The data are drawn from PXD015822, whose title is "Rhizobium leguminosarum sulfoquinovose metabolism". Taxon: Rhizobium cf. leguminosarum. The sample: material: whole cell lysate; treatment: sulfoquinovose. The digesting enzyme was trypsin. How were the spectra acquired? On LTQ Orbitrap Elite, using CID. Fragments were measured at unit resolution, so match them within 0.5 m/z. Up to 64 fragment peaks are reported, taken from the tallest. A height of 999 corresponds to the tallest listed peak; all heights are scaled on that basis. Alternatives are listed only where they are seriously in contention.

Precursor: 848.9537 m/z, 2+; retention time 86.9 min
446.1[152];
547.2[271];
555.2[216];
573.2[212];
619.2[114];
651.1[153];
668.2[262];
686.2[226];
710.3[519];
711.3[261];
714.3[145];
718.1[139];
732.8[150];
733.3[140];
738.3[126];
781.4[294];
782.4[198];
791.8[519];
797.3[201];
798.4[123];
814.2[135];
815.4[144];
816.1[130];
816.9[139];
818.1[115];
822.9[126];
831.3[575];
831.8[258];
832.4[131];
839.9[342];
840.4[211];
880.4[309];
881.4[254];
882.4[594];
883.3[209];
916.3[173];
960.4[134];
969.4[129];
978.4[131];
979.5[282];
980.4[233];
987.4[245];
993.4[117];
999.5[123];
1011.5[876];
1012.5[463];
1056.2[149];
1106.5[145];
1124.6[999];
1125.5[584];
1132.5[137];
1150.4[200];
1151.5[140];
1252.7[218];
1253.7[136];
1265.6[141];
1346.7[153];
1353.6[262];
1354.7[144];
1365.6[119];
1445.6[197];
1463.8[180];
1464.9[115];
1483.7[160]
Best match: TLETQLETAYTIVSK
ID confidence: 0.99
PTMs: none
Molecular formula: C75H125N17O27
Precursor error: -0.1 ppm
Explained intensity: 56%
Observed mass: 1695.893 Da
Order taken from the database: T1-E3, I12-K15
Fragment matches: 446.1 = y4 | 547.2 = y5 | 710.3 = y6 | 781.4 = y7 | 882.4 = y8 | 1011.5 = y9 | 1124.6 = y10 | 1252.7 = y11 | 1353.6 = y12 | 573.2 = b5 | 686.2 = b6 | 815.4 = b7 | 916.3 = b8 | 987.4 = b9 | 1150.4 = b10 | 1106.5 = y10-H2O | 555.2 = b5-H2O | 797.3 = b7-H2O | 969.4 = b9-H2O | 1132.5 = b10-H2O | 839.9 = p-H2O++ | 711.3 = y6 13C | 883.3 = y8 13C | 1012.5 = y9 13C | 1125.5 = y10 13C | 1151.5 = b10 13C | 1253.7 = y11 13C | 1354.7 = y12 13C